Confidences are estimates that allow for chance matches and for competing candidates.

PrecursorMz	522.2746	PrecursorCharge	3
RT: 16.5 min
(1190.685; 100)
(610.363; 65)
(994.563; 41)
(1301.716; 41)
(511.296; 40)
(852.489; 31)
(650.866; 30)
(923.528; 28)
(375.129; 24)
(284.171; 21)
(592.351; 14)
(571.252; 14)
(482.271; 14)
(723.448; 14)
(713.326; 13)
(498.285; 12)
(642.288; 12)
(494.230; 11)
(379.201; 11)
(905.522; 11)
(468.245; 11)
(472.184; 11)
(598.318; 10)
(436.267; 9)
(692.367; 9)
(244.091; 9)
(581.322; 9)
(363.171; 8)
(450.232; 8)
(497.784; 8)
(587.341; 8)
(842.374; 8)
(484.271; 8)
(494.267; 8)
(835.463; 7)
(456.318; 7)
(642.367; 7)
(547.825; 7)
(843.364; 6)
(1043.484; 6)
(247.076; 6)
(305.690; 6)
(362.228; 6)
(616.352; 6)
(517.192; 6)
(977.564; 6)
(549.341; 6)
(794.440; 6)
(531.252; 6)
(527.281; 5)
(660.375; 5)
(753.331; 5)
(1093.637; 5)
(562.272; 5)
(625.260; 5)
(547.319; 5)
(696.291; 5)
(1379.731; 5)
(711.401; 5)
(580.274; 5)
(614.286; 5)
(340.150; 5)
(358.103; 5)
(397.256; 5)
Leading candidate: MDQPVAAEIVNLHK (0.99)
Modified residues: none; Elemental formula: C68H113N19O21S; Precursor mass error: -3.8 ppm; Bonds covered: 11 of 13; Precursor neutral mass: 1563.802 Da; Residues the ladder does not order: M1-D2, H13-K14
Peak annotations:
(1190.685; 100) y11
(610.363; 65) y5
(994.563; 41) y9
(1301.716; 41) y12-NH3
(511.296; 40) y4
(852.489; 31) y7
(650.866; 30) y12-H2O++
(923.528; 28) y8
(375.129; 24) b3
(284.171; 21) y2
(592.351; 14) n/a
(571.252; 14) b5
(482.271; 14) n/a
(723.448; 14) y6
(713.326; 13) b7
(498.285; 12) n/a
(642.288; 12) b6
(494.230; 11) n/a
(379.201; 11) n/a
(905.522; 11) y8-H2O
(468.245; 11) internal PVAAE
(472.184; 11) b4
(598.318; 10) n/a
(436.267; 9) n/a
(692.367; 9) n/a
(244.091; 9) internal DQ
(581.322; 9) n/a
(363.171; 8) n/a
(450.232; 8) n/a
(497.784; 8) y9++
(587.341; 8) n/a
(842.374; 8) b8
(484.271; 8) n/a
(494.267; 8) y4-NH3
(835.463; 7) y7-NH3
(456.318; 7) n/a
(642.367; 7) n/a
(547.825; 7) y10++ 13C
(843.364; 6) n/a
(1043.484; 6) n/a
(247.076; 6) b2
(305.690; 6) y5++
(362.228; 6) y6++
(616.352; 6) n/a
(517.192; 6) n/a
(977.564; 6) n/a
(549.341; 6) n/a
(794.440; 6) n/a
(531.252; 6) n/a
(527.281; 5) n/a
(660.375; 5) n/a
(753.331; 5) n/a
(1093.637; 5) y10
(562.272; 5) n/a
(625.260; 5) b6-NH3
(547.319; 5) y10++
(696.291; 5) n/a
(1379.731; 5) n/a
(711.401; 5) n/a
(580.274; 5) n/a
(614.286; 5) n/a
(340.150; 5) n/a
(358.103; 5) b3-NH3
(397.256; 5) y3

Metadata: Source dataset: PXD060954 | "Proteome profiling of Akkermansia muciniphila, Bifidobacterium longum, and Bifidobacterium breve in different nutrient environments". The origin of the sample is Akkermansia muciniphila ATCC BAA-835. Sample conditions: strain: ATCC BAA-835; treatment: monoculture; medium: BHI base medium; material: cell pellet; time: 24 h. Cleavage enzyme: trypsin. MS instrument: timsTOF Pro.